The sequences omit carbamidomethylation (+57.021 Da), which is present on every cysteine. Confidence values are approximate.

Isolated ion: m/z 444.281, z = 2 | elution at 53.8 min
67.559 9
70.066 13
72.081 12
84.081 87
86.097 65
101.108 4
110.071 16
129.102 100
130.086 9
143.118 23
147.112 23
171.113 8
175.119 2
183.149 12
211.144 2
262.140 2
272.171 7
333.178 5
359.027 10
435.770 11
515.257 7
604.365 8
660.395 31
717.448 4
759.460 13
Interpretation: KVTLLADK
Probability: 99%
Chemical formula: C40H74N10O12
Intensity explained: 75%
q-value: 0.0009
From protein: Probable cytosol aminopeptidase (pepA, Q88P73)
Residues: 156-163
Precursor neutral mass: 886.547 Da
Assignments: y1 (147.112); y2 (262.140); y3 (333.178); y6 (660.395); y7 (759.460); y1-H2O (129.102); y1-NH3 (130.086); b2-NH3 (211.144); a1 (101.108); parent-NH3++ (435.770); immonium V (72.081); immonium K-NH3 (84.081); immonium L/I (86.097)

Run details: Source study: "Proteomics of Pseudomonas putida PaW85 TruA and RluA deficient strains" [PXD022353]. Sample origin: Pseudomonas putida KT2440. Conditions of this sample: strain: PaW85 (KT2440 isogenic); material: whole cells; genotype: wild type; medium: M9 glucose + casamino acids; time: mid-log phase. Digestion was done with trypsin. Instrument = LTQ Orbitrap XL.